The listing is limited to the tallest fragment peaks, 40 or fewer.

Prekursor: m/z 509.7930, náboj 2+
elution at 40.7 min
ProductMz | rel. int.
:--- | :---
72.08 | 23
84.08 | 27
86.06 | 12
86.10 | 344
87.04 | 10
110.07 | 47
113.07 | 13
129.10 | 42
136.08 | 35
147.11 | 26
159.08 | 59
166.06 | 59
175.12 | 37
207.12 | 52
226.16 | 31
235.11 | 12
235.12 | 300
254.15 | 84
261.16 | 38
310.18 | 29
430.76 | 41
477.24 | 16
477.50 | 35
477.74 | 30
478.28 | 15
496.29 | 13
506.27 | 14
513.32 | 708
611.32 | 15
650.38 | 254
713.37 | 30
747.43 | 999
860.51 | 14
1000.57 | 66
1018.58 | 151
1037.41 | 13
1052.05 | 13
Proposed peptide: GTLPHPLQR (high, 99%)
Molecular formula: C45H75N15O12
Mass error: -0.5 ppm
Intensity explained: 84%
Bond coverage: 5 of 8
Taxon: Homo sapiens
Precursor neutral mass: 1017.571 Da
Fragment annotation:
ion	m/z
y1	175.12
y4	513.32
y5	650.38
y6	747.43
y7	860.51
y7 2+	430.76
b2	159.08
b5	506.27
y4-NH3	496.29
b3-H2O	254.15
a5	478.28
p	1018.58
int. PH-CO	207.12
int. PH	235.12
imm(L/I)	86.10
imm(H)	110.07

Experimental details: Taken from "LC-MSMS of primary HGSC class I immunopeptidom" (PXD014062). Source organism: Homo sapiens. Sample details: material: ovarian tumor tissue; clinical group: high-grade serous ovarian carcinoma; extract: MHC class I immunoprecipitated peptides (W6/32). The spectra come from peptides that were not subjected to protease digestion. Instrument | Q Exactive HF.